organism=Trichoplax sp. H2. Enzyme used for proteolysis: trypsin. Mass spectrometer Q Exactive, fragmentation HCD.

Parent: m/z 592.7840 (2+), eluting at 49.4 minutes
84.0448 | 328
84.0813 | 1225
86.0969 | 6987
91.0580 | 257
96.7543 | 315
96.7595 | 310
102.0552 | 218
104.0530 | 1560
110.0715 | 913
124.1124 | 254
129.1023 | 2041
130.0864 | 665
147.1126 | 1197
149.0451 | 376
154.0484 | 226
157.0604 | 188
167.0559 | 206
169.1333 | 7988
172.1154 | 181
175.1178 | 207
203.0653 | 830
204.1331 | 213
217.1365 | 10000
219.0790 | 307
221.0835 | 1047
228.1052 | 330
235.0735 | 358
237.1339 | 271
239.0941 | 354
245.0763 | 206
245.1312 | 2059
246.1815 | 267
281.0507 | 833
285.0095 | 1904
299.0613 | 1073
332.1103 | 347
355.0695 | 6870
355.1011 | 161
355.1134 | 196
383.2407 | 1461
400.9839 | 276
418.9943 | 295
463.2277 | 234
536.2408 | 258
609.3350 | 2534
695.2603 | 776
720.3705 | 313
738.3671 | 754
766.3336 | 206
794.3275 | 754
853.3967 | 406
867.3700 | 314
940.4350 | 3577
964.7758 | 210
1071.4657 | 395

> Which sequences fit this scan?
IMSDEPEHVK
ID confidence: 0.99

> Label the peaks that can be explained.
E-H2O immonium 84.0448, K-NH3 immonium 84.0813, L/I immonium 86.0969, E immonium 102.0552, M immonium 104.0530, H immonium 110.0715, y1-H2O+ 129.1023, y1-NH3+ 130.0864, y1+ 147.1126, int(SD) 203.0653, a2+ 217.1365, int(MS) 219.0790, int(HV) 237.1339, int(DE) 245.0763, b2+ 245.1312, y2+ 246.1815, int(SDE) 332.1103, y3+ 383.2407, int(PEHV) 463.2277, y9++ 536.2408, y5+ 609.3350, y6-H2O+ 720.3705, y6+ 738.3671, y7+ 853.3967, y8+ 940.4350, y9+ 1071.4657

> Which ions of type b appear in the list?
b2.

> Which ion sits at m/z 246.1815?
At m/z 246.1815: y2+, corresponding to the last 2 residues (VK), charge 1+.

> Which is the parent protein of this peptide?
Aminotransferase class I/classII large domain-containing protein (TRIADDRAFT_58555, B3S310, Trichoplax adhaerens), residues 96 to 105.

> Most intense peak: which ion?
That peak, m/z 217.1365, is a2+: the first 2 residues (IM), charge 1+, minus CO.